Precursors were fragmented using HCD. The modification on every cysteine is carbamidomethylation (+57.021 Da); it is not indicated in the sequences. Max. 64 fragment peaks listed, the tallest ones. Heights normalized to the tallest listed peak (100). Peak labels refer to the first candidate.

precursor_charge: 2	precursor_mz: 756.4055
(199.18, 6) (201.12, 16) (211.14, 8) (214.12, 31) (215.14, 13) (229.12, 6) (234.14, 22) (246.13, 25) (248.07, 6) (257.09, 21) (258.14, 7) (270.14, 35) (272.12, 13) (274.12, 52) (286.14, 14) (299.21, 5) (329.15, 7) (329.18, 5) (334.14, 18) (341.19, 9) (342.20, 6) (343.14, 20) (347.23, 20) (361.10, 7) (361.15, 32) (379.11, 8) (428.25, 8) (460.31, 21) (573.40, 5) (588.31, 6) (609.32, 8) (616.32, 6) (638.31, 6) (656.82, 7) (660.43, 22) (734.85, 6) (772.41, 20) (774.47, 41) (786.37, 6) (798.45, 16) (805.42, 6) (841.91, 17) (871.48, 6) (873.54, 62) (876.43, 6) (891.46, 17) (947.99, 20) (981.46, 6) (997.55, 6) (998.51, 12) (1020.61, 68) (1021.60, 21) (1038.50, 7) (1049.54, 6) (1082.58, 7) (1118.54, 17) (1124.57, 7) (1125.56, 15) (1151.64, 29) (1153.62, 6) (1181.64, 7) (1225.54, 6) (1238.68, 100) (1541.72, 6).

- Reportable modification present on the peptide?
  No.

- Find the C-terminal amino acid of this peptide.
  K (lysine).

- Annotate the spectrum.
  234.14 y2, 347.23 y3, 460.31 y4, 573.40 y5, 660.43 y6, 774.47 y7, 873.54 y8, 1020.61 y9, 1151.64 y10, 1238.68 y11, 274.12 b2, 361.15 b3, 343.14 b3-H2O, 246.13 a2, 201.12 internal SL, 214.12 internal VN, 248.07 internal CS, 379.11 internal CSM, 428.25 internal NSLL

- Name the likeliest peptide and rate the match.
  {"LCSMFVNSLLLSK": "confident, 99%"}

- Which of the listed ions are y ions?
  y2, y3, y4, y5, y6, y7, y8, y9, y10 and y11.

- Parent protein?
  WD repeat-containing protein 75 (WDR75, Q8IWA0), residues 747 to 759.

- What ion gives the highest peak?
  At m/z 1238.68: y11, corresponding to the last 11 residues (SMFVNSLLLSK), charge 1+.

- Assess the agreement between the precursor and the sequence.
  Referenced to the computed m/z of 756.4017, the error is +5.1 ppm.